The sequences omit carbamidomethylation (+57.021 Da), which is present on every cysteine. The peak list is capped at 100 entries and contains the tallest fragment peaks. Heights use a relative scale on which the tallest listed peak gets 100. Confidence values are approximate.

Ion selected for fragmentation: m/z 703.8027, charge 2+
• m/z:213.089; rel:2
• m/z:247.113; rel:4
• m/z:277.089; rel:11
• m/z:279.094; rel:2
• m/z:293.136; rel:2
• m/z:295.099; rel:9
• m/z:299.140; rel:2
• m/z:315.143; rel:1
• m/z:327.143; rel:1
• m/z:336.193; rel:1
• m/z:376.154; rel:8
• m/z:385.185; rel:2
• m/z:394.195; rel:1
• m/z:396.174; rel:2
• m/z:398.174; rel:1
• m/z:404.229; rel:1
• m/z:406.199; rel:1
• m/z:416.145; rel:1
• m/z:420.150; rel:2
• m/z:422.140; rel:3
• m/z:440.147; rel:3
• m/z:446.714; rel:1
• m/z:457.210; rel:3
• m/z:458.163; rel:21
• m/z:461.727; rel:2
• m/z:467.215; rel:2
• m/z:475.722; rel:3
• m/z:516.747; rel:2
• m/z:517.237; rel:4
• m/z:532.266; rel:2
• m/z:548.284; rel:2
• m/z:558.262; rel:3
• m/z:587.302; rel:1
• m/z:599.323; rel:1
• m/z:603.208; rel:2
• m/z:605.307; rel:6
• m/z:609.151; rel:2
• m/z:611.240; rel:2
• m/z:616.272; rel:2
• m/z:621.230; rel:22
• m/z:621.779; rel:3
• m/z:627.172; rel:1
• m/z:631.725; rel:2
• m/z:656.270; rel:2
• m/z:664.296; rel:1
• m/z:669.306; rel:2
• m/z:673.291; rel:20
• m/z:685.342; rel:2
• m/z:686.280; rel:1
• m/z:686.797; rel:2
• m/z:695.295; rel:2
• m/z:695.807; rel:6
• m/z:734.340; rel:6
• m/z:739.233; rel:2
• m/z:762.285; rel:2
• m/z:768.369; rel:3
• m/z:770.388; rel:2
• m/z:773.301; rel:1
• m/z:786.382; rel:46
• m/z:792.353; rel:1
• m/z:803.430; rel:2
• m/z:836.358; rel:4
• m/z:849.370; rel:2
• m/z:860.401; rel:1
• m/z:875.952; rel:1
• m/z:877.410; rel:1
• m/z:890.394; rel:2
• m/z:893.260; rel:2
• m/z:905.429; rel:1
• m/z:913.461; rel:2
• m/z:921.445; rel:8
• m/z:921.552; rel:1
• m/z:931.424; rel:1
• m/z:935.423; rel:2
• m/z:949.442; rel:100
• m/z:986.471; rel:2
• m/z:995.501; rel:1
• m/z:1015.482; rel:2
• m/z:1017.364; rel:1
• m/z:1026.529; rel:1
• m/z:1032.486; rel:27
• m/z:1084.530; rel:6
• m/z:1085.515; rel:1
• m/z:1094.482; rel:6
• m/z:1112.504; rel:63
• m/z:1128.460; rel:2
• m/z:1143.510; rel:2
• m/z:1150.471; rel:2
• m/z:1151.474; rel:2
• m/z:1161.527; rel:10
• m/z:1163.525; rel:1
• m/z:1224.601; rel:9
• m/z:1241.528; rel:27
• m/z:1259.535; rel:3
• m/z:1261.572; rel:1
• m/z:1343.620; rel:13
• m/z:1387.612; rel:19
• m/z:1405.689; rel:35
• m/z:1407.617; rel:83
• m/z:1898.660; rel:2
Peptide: TREGNDLYYEM[+15.9949], high
PTMs: oxidation on M11
Matched intensity: 50%
Cleavages seen: 6 of 10
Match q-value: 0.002
Protein: ATP synthase subunit beta (AM587_10013144, W2GK80)
Observed mass: 1405.591 Da
Order not shown by the fragments: T1-N5
Fragment ions: 277.089: y2-H2O, 295.099: y2, 385.185: b7-NH3(2+), 416.145: internal-EGND, 440.147: y3-H2O, 458.163: y3, 558.262: b5, 603.208: y4-H2O, 621.230: y4, 656.270: b6-NH3, 673.291: b6, 695.295: p-NH3(2+), 768.369: b7-H2O, 786.382: b7, 921.445: a8, 931.424: b8-H2O, 949.442: b8, 1094.482: b9-H2O, 1112.504: b9, 1241.528: b10

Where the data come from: Organism(s): Phytophthora nicotianae. Conditions of this sample: material: zoospore flagella membrane fraction; time: zoospore stage; medium: V8 liquid medium, then 2% water agar for 7 days, zoospores released in water; extract: membrane-enriched (Mem-PER), SDS-PAGE gel band in-gel tryptic digest. Proteolysis: trypsin. MS used: timsTOF Pro.